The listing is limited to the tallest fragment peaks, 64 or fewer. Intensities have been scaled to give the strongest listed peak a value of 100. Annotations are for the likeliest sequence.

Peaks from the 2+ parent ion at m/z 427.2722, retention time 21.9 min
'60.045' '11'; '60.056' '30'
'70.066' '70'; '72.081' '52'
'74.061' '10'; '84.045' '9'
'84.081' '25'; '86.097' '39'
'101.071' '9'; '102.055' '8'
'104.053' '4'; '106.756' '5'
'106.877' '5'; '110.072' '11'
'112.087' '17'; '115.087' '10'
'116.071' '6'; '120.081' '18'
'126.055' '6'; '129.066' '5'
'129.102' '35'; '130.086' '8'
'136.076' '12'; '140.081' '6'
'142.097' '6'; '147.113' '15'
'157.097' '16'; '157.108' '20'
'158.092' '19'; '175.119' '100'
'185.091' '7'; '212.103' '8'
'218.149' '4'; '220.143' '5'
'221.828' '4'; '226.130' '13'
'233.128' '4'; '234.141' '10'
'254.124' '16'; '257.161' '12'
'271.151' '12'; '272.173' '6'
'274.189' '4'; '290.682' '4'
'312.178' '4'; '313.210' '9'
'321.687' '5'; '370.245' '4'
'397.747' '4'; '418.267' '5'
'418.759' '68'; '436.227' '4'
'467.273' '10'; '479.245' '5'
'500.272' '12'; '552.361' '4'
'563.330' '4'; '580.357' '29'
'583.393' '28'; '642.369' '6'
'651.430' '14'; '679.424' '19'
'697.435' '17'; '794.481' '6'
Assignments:
175.119	y(1) +R
274.189	y(2) +V
583.393	y(5) +PVL
697.435	y(6) +N
271.151	b(2) +RN
467.273	b(4) +PV
234.141	b(4)++
580.357	b(5) +L
290.682	b(5)++
679.424	b(6) +V
157.108	y(1)-H2O
158.092	y(1)-NH3
257.161	y(2)-NH3
370.245	y(3)-NH3
254.124	b(2)-NH3
563.330	b(5)-NH3
552.361	a(5)
651.430	a(6)
418.267	parent-H2O++
418.759	parent-NH3++
212.103	NP internal
70.066	imm P
72.081	imm V
86.097	imm L/I
112.087	imm R-NH3
Possible sequences:
  RNPVLVR (highly likely, 95%)
Molecular formula: C37H68N14O9; Theoretical neutral mass: 852.5294 Da; Mass error: +0.6 ppm; Explained intensity: 61%; Backbone bonds with an ion: 5 of 6; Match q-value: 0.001; Protein: Large ribosomal subunit protein eL6 (RPL6, Q02878); Position in protein: 46-52; Residues the ladder does not order: P3-V4

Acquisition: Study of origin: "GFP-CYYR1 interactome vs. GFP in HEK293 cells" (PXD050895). Origin (species): Homo sapiens. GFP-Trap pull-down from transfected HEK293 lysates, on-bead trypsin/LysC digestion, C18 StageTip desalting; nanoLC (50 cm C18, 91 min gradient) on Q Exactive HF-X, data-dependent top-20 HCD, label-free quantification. Sample conditions: strain: HEK293; material: cell lysate; extract: GFP-Trap affinity pull-down. Proteins were proteolysed with trypsin. MS instrument: Q Exactive HF-X | fragmentation: HCD.